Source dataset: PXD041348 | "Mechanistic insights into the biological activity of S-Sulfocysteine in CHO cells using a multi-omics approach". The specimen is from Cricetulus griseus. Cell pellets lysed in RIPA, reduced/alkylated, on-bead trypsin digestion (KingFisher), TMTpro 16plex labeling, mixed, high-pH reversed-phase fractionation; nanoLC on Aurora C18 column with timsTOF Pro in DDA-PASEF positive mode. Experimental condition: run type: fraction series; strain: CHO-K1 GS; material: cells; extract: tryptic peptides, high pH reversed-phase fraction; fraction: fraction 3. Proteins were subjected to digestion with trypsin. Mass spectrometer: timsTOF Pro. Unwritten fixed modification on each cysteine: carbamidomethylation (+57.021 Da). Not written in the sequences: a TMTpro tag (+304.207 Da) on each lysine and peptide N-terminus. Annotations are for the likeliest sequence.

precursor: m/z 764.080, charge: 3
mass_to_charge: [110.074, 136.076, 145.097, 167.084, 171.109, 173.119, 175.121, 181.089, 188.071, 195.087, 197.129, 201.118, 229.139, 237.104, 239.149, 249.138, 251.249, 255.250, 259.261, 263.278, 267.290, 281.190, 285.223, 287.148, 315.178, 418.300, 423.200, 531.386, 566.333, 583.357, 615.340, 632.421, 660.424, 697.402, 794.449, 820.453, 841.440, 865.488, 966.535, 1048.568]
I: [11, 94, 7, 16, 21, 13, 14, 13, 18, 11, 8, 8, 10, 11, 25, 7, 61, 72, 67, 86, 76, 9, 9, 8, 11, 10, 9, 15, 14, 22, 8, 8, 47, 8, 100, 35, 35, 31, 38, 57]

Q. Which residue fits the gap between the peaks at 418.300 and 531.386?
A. Peak-to-peak difference 113.086; matches leucine or isoleucine (L/I), residue mass 113.084.

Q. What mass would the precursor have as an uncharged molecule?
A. 2289.218 Da, obtained as 3 × (m/z − 1.00728).

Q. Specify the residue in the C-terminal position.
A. R (arginine).

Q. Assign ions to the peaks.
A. 794.449 y7 | 136.076 immonium Y | 1048.568 b6 | 660.424 b3 | 966.535 y9 | 820.453 b4 | 865.488 y8 | 583.357 y5 | 531.386 b2 | 175.121 y1 | 566.333 y5-NH3 | 418.300 b1 | 697.402 y6 | 632.421 a3

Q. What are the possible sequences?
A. LLECLDYLTAPNPPTIR (confidence 0.99)